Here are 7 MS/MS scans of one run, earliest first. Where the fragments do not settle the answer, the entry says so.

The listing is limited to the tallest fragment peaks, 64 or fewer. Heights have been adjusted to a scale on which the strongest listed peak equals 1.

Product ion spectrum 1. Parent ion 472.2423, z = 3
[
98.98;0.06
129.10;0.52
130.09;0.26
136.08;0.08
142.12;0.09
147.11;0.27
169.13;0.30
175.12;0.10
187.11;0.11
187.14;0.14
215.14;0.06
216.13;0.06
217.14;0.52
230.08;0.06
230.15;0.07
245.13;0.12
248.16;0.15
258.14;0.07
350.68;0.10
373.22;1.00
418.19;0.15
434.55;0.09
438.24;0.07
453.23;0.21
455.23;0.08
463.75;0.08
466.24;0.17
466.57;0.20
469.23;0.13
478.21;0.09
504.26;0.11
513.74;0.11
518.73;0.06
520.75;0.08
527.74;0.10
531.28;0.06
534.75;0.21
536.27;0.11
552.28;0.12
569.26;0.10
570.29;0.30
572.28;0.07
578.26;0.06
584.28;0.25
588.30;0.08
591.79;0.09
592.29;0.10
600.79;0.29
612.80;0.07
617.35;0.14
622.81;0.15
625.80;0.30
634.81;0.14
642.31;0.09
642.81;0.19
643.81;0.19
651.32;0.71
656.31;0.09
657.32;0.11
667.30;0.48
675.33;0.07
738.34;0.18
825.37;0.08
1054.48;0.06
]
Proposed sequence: LTENRH[Carbamidomethyl]EMVTK
Match confidence: toss-up
Other contenders: LTENRHE[Carbamidomethyl]MVTK [long shot]
Explained peaks for the first candidate:
* 147.11 = y1
* 248.16 = y2
* 536.27 = y8(2+)
* 600.79 = y9(2+)
* 651.32 = y10(2+)
* 434.55 = y10(3+)
* 215.14 = b2
* 469.23 = b7(2+)
* 534.75 = b8(2+)
* 584.28 = b9(2+)
* 634.81 = b10(2+)
* 129.10 = y1-H2O
* 130.09 = y1-NH3
* 230.15 = y2-H2O
* 591.79 = y9-H2O(2+)
* 642.31 = y10-H2O(2+)
* 642.81 = y10-NH3(2+)
* 625.80 = b10-H2O(2+)
* 187.14 = a2
* 466.24 = prec-H2O(3+)
* 466.57 = prec-NH3(3+)
* 592.29 = y9-H2O(2+) M+1

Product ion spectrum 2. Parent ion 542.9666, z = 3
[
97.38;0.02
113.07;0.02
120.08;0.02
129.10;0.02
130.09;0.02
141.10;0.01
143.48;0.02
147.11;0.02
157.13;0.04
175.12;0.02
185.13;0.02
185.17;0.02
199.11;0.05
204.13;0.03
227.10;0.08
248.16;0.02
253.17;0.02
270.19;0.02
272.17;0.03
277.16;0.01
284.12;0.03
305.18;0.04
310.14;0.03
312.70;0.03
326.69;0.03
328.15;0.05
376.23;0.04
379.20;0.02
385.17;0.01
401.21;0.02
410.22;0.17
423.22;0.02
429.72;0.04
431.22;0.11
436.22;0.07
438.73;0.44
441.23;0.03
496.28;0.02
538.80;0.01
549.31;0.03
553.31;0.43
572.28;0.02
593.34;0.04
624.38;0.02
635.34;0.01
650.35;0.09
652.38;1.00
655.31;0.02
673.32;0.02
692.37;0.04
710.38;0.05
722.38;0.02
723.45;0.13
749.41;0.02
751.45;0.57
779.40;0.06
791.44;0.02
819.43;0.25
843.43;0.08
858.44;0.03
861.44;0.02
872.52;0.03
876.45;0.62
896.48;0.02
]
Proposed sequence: IRPADVVPETIM[Carbamidomethyl]TK
Match confidence: likely
Explained peaks:
* 147.11 = y1
* 248.16 = y2
* 436.22 = y3
* 549.31 = y4
* 650.35 = y5
* 779.40 = y6
* 876.45 = y7
* 438.73 = y7(2+)
* 270.19 = b2
* 553.31 = b5
* 277.16 = b5(2+)
* 652.38 = b6
* 326.69 = b6(2+)
* 751.45 = b7
* 376.23 = b7(2+)
* 129.10 = y1-H2O
* 130.09 = y1-NH3
* 858.44 = y7-H2O
* 429.72 = y7-H2O(2+)
* 253.17 = b2-NH3
* 175.12 = b3-H2O(2+)
* 624.38 = a6
* 723.45 = a7
* 199.11 = internal-PE-CO
* 227.10 = internal-PE
* 284.12 = internal-PAD
* 310.14 = internal-PET-H2O
* 328.15 = internal-PET
* 441.23 = internal-PETI

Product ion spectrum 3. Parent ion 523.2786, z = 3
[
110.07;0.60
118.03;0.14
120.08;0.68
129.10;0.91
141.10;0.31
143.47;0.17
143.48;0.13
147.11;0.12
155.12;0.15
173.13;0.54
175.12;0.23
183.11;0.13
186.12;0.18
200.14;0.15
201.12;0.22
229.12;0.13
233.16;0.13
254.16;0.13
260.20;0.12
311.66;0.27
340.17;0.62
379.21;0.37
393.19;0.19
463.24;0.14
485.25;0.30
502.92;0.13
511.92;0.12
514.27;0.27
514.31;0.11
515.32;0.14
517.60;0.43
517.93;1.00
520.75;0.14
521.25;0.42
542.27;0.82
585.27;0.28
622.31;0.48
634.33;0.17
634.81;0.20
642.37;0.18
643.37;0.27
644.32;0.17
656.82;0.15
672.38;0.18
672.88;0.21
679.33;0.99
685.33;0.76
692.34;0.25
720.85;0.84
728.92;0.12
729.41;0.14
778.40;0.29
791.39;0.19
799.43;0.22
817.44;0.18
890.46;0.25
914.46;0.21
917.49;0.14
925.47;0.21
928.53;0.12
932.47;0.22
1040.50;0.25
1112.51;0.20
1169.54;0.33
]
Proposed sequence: unknown

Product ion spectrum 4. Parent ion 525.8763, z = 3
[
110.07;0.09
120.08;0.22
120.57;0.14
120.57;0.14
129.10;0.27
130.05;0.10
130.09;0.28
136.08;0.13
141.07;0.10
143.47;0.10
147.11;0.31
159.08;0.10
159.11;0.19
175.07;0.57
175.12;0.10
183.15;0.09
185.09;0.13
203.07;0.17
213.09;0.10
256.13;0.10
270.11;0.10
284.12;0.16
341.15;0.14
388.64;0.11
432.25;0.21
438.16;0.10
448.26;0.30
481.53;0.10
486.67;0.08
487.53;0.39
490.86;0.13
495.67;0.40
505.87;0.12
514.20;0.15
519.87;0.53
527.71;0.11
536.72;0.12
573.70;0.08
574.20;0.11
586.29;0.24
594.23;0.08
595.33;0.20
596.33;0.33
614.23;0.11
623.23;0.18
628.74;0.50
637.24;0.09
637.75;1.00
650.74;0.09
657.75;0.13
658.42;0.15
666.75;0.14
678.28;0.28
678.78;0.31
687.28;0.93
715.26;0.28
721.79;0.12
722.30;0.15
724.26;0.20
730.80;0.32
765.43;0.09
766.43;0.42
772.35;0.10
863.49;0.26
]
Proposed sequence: DSVSDYVADYFEK and a calcium ion in place of two protons (+37.947 Da), position not fixed by the fragments
Match confidence: very likely
Explained peaks:
* 147.11 = y1
* 586.29 = y4
* 772.35 = y6
* 594.23 = y9(2+)
* 637.75 = y10(2+)
* 687.28 = y11(2+)
* 730.80 = y12(2+)
* 487.53 = y12(3+)
* 203.07 = b2
* 129.10 = y1-H2O
* 130.09 = y1-NH3
* 628.74 = y10-H2O(2+)
* 678.28 = y11-H2O(2+)
* 721.79 = y12-H2O(2+)
* 284.12 = b3-H2O
* 175.07 = a2
* 519.87 = prec-H2O(3+)
* 120.08 = immonium F
* 136.08 = immonium Y
* 678.78 = y11-H2O(2+) M+1
* 722.30 = y12-H2O(2+) M+1

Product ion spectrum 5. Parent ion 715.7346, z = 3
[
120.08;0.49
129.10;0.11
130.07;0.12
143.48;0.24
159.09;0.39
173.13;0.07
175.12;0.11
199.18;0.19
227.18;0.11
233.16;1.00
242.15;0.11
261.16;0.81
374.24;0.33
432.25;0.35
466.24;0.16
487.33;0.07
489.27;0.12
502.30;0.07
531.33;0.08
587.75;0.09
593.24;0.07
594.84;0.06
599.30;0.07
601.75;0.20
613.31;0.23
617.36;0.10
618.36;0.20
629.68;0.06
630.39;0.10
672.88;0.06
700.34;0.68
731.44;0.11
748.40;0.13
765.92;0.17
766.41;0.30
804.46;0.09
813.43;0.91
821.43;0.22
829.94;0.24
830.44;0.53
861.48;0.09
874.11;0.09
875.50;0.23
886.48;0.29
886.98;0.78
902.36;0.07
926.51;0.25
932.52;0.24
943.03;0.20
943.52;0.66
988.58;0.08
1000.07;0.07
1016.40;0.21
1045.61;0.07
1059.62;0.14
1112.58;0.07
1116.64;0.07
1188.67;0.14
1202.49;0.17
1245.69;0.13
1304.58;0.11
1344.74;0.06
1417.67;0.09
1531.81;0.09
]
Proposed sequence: FLILQGEVEAIALMK[Carbamidomethyl]PTSK
Match confidence: likely
Explained peaks:
* 432.25 = y4
* 617.36 = y5
* 748.40 = y6
* 861.48 = y7
* 932.52 = y8
* 1045.61 = y9
* 1116.64 = y10
* 1245.69 = y11
* 1344.74 = y12
* 672.88 = y12(2+)
* 765.92 = y14(2+)
* 829.94 = y15(2+)
* 886.48 = y16(2+)
* 943.03 = y17(2+)
* 261.16 = b2
* 374.24 = b3
* 487.33 = b4
* 129.10 = y1-H2O
* 159.09 = y3-H2O(2+)
* 821.43 = y15-NH3(2+)
* 233.16 = a2
* 199.18 = internal-LI-CO
* 227.18 = internal-LI
* 242.15 = internal-LQ
* 120.08 = immonium F

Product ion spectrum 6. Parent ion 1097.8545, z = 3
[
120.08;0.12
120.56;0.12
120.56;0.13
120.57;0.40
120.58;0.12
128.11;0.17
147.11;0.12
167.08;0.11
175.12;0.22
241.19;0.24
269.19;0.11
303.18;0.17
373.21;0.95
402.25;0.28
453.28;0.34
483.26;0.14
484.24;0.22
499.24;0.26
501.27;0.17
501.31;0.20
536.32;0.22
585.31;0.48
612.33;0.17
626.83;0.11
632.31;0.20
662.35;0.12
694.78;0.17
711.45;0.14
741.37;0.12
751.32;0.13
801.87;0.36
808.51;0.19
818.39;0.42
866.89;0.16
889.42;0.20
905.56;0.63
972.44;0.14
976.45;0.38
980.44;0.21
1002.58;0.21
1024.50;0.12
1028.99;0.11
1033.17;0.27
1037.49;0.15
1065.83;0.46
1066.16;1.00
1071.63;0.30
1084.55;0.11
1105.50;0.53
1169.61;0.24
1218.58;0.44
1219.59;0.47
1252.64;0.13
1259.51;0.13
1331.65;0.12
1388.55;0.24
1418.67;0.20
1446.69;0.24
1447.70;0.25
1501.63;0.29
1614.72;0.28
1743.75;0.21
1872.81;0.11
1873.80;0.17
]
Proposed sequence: IIDDLENK[Carbamyl]TM[Oxidation]ADNAELDIIESAWMQPEK
Match confidence: long shot
Other contenders: [Carbamyl]-IIDDLENKTM[Oxidation]ADNAELDIIESAWMQPEK [long shot]
Explained peaks for the first candidate:
* 147.11 = y1
* 373.21 = y3
* 501.27 = y4
* 632.31 = y5
* 818.39 = y6
* 889.42 = y7
* 976.45 = y8
* 1105.50 = y9
* 1218.58 = y10
* 1331.65 = y11
* 1446.69 = y12
* 866.89 = b15(2+)
* 1037.49 = b18(2+)
* 483.26 = y4-H2O
* 484.24 = y4-NH3
* 972.44 = b17-NH3(2+)
* 1028.99 = b18-NH3(2+)
* 1219.59 = y10 M+1
* 1447.70 = y12 M+1

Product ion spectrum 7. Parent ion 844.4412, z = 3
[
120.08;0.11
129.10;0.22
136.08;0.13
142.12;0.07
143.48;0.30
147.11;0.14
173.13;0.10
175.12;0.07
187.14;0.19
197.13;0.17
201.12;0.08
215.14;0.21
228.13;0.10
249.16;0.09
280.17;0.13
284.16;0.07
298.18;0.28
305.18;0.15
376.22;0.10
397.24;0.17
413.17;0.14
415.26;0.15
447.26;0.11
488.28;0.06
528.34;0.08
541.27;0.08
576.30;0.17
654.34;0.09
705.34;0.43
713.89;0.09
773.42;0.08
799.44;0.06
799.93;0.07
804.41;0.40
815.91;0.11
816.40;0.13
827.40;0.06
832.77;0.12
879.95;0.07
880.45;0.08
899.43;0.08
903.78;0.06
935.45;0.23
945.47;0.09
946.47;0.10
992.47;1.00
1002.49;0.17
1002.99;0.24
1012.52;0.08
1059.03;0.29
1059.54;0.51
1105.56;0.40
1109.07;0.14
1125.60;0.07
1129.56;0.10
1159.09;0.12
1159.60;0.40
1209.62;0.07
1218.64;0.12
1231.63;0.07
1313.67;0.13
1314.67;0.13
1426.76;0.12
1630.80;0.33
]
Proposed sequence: ITTVLNMKPEE[Carbamidomethyl]ILGMVEEAAGTK
Match confidence: long shot
Other contenders: ITTVLNMKPE[Carbamidomethyl]EILGMVEEAAGTK [long shot]
Explained peaks for the first candidate:
* 147.11 = y1
* 305.18 = y3
* 376.22 = y4
* 447.26 = y5
* 576.30 = y6
* 705.34 = y7
* 804.41 = y8
* 935.45 = y9
* 992.47 = y10
* 1105.56 = y11
* 1218.64 = y12
* 1630.80 = y15
* 815.91 = y15(2+)
* 879.95 = y16(2+)
* 945.47 = y17(2+)
* 1002.49 = y18(2+)
* 1059.03 = y19(2+)
* 1159.09 = y21(2+)
* 1209.62 = y22(2+)
* 215.14 = b2
* 415.26 = b4
* 528.34 = b5
* 773.42 = b7
* 1313.67 = b11
* 1426.76 = b12
* 713.89 = b12(2+)
* 129.10 = y1-H2O
* 197.13 = b2-H2O
* 298.18 = b3-H2O
* 397.24 = b4-H2O
* 187.14 = a2
* 173.13 = internal-TV-CO
* 201.12 = internal-TV
* 228.13 = internal-LN
* 413.17 = internal-PEE[Carbamidomethyl]
* 541.27 = internal-KPEE[Carbamidomethyl]
* 880.45 = y16(2+) M+1
* 1002.99 = y18(2+) M+1
* 1059.54 = y19(2+) M+1
* 1314.67 = b11 M+1

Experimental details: Organism(s): Caenorhabditis elegans. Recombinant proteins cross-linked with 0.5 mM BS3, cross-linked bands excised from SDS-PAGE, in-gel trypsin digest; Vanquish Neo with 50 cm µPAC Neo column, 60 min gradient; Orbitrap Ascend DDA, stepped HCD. Recorded for this sample: treatment: BS3 cross-linking; dose: 0.5 mM BS3; extract: in-gel trypsin digest of cross-linked bands. Enzymatic digestion was performed using trypsin. Recorded on Orbitrap Ascend.